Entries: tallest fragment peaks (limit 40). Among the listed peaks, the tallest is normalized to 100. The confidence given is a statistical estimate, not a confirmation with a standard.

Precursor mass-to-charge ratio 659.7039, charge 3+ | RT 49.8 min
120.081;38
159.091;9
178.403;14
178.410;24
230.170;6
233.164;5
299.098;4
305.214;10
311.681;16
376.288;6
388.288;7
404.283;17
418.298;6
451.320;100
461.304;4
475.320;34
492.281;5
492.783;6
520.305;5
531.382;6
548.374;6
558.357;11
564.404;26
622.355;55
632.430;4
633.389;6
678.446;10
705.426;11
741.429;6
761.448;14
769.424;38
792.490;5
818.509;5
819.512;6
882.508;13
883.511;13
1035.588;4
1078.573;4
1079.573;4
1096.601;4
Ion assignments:
451.320	y1
564.404	y2
678.446	y3
792.490	y4
404.283	b1
475.320	b2
622.355	b3
769.424	b4
882.508	b5
1078.573	y7-NH3
558.357	b3-CH4SO
705.426	b4-CH4SO
818.509	b5-CH4SO
376.288	a1
741.429	a4
120.081	imm(F)
305.214	cleaved tag
883.511	b5 13C
1079.573	y7-NH3 13C
Top hit: [TMTpro]-VAM[Oxidation]FLTDSNNIK[TMTpro]
Estimated confidence: near certain
Close rivals: none found
Modified residues: a TMTpro tag on the N-terminus, oxidation on M3 and a TMTpro tag on K12; Elemental formula: C75[13C]14H147N17[15N]4O26S; Bonds covered: 9 of 11; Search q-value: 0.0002; Protein: Lysine--tRNA ligase (KARS1, Q15046); Position in protein: 554-565; Species: Homo sapiens; Observed mass: 1976.090 Da; Order not shown by the fragments: T6-S8

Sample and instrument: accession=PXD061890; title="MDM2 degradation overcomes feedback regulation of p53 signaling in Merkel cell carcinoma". Species sampled: Homo sapiens. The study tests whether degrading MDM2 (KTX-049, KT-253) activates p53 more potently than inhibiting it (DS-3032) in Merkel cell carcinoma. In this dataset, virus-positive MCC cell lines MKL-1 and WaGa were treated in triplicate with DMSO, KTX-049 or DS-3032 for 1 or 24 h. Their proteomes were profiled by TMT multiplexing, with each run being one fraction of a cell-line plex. Proteolysis: trypsin. Mass spectrometer Orbitrap Fusion Lumos, fragmentation HCD.